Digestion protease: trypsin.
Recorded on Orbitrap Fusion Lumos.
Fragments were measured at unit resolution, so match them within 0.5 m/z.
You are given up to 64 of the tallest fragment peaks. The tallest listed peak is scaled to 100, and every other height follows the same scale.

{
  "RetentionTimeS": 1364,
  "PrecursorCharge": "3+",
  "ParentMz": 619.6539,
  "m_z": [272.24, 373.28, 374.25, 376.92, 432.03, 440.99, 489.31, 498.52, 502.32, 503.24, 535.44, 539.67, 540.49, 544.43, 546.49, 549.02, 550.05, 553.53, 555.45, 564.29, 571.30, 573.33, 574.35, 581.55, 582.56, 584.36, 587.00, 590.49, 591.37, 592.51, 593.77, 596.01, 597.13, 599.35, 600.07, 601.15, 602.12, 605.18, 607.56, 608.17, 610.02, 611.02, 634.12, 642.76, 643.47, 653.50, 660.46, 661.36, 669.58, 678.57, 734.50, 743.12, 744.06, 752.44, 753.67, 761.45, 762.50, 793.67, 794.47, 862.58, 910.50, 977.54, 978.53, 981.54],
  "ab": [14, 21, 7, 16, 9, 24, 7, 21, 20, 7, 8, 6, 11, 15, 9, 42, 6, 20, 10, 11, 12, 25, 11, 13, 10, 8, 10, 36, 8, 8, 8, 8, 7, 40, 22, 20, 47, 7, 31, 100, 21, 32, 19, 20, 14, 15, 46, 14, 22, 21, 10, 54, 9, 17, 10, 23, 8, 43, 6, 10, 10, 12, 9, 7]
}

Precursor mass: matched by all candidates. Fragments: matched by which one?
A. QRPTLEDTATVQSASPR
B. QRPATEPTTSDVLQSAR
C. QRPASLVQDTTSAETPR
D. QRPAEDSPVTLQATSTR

C (QRPASLVQDTTSAETPR).

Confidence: 0.99
Ion assignments:
272.24,y2
373.28,y3
374.25,y3 M+1
376.92,b7^2
432.03,y8^2 or b8-H2O^2
440.99,b8^2
498.52,b9^2
502.32,y4
503.24,y4 M+1
549.02,b10^2
553.53,y10^2
573.33,y5
574.35,y5 M+1
590.49,b11-H2O^2
599.35,b11^2
653.50,b6
660.46,y6
661.36,y6 M+1
669.58,b13-H2O^2
678.57,b13^2
743.12,b14^2
752.44,b7
761.45,y7
762.50,y7 M+1
793.67,b15^2
862.58,b8-H2O or y8
977.54,y9
978.53,y9 M+1